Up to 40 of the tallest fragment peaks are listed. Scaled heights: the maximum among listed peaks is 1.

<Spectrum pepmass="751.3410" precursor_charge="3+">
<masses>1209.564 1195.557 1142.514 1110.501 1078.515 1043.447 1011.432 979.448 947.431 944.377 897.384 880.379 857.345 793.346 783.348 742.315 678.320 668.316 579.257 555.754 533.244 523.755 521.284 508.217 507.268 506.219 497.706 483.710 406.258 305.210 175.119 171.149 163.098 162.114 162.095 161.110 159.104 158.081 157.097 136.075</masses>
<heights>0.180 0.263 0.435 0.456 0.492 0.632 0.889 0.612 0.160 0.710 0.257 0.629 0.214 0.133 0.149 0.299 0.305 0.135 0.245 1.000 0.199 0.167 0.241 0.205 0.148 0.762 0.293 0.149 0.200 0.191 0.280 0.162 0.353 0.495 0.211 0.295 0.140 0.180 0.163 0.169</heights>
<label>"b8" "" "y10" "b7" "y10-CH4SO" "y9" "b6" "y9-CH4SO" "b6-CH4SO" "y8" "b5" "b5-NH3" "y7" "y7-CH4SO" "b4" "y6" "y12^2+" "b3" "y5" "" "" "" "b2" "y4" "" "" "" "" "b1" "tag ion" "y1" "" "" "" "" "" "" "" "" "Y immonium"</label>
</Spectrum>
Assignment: [iTRAQ8plex]-TDM[Oxidation]DNNVVVSDYAAM[Oxidation]DR (prob. 99%)
Mods: an iTRAQ 8-plex tag on the N-terminus, oxidation on M3 and oxidation on M15
Formula: C84[13C]7H146N25[15N]O36S2
Calculated monoisotopic mass: 2251.0040 Da
Precursor mass error: -1.2 ppm
Share of listed intensity explained: 62%
Bonds covered: 14 of 16
Protein's organism: Phaeodactylum tricornutum
Measured neutral mass: 2251.001 Da
Stretches of unproven order: A14-D16

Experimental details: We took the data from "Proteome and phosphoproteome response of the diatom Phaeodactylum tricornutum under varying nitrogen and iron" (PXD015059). The sample under study is from Phaeodactylum tricornutum. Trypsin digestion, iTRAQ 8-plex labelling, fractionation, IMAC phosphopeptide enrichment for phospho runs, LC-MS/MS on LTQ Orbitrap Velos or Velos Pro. Sample details: material: cells. Proteolysis was carried out with trypsin. Instrument: LTQ Orbitrap Velos.